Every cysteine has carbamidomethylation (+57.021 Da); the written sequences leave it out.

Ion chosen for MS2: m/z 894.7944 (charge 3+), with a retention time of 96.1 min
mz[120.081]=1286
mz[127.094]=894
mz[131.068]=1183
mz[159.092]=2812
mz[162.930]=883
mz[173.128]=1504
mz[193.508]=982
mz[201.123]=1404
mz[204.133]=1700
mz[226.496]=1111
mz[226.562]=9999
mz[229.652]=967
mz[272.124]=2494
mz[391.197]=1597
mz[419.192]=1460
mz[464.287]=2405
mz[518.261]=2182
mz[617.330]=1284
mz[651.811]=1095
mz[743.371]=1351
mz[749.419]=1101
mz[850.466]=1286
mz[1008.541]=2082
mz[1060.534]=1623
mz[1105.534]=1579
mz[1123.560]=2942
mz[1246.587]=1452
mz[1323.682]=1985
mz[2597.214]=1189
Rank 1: VGDFVVKEGEWLSIDGTTGEVFLGK, probability 0.99
Modifications: none; Molecular formula: C123H188N28O39; Calculated monoisotopic mass: 2681.3588 Da; Mass error: +0.9 ppm
Marked peaks:
y11 1123.56
W immonium 159.09
b3 272.12
y4 464.29
b5 518.26
y10 1008.54
y13 1323.68
y2 204.13
b10 1060.53
a4 391.20
LS-28 internal 173.13
b4 419.19
LS internal 201.12
F immonium 120.08
y8 850.47
b6 617.33
y7 749.42

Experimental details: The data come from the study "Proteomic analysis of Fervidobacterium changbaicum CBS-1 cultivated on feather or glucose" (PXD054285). The sample derives from Fervidobacterium changbaicum. Sample details: strain: CBS-1; genome: CP026721. Proteolytic enzyme: trypsin. Measured on Orbitrap Exploris 480.